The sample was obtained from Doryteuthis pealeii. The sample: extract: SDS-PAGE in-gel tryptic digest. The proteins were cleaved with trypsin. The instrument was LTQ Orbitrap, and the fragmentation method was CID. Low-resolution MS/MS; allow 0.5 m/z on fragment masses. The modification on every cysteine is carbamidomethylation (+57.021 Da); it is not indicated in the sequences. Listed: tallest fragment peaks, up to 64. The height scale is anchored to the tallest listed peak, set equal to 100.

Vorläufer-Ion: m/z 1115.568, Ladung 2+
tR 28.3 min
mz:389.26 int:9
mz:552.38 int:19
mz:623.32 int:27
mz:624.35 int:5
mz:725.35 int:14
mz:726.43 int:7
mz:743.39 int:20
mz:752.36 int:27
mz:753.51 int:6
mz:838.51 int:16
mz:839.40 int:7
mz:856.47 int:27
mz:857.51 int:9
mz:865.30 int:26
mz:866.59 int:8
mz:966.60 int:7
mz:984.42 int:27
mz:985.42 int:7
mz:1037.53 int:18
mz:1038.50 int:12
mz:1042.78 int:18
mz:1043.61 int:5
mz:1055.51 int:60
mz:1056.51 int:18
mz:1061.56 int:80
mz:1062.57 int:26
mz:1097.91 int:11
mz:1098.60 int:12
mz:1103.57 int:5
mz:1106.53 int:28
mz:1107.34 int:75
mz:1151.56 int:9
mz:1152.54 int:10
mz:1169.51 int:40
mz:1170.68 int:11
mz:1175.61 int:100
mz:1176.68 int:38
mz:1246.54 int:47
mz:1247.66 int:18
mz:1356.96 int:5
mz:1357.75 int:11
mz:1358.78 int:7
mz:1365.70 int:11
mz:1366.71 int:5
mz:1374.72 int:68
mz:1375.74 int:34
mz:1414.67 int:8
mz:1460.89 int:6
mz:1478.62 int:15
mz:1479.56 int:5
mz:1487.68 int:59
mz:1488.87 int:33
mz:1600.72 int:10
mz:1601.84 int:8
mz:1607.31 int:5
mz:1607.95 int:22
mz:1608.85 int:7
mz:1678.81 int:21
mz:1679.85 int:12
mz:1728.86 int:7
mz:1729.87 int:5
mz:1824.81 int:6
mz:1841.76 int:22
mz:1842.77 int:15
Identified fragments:
y_4 389.26
y_5 552.38
y_6 623.32
y_7 752.36
y_8 865.30
y_10 1061.56
y_11 1175.61
y_12 1246.54
y_13 1374.72
y_14 1487.68
y_15 1600.72
y_16 1728.86
b_7 743.39
b_8 856.47
b_9 984.42
b_10 1055.51
b_11 1169.51
b_13 1365.70
b_14 1478.62
b_15 1607.95
b_16 1678.81
b_17 1841.76
y_13-NH3 1357.75
b_7-H2O 725.35
b_8-H2O 838.51
b_9-H2O 966.60
b_10-H2O 1037.53
b_11-H2O 1151.56
b_11-NH3 1152.54
b_14-H2O 1460.89
b_17-NH3 1824.81
prec-H2O++ 1106.53
y_6 isotope 624.35
y_7 isotope 753.51
b_8 isotope 857.51
b_9 isotope 985.42
b_10 isotope 1056.51
y_10 isotope 1062.57
b_11 isotope 1170.68
y_11 isotope 1176.68
y_12 isotope 1247.66
y_13-NH3 isotope 1358.78
b_13 isotope 1366.71
y_13 isotope 1375.74
b_14 isotope 1479.56
y_14 isotope 1488.87
y_15 isotope 1601.84
b_15 isotope 1608.85
b_16 isotope 1679.85
y_16 isotope 1729.87
b_17 isotope 1842.77
Proposed peptide: GSLEDQIIQANPVLEAYGNAK
Confidence: secure
Mods: none | Theoretical neutral mass: 2229.1277 Da | Explained intensity: 87% | Bonds covered: 12 of 20 | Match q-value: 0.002 | Protein match: Myosin heavy chain isoform B (MYH, G4V4Y7) | Protein positions: 214-234 | Neutral mass: 2229.121 Da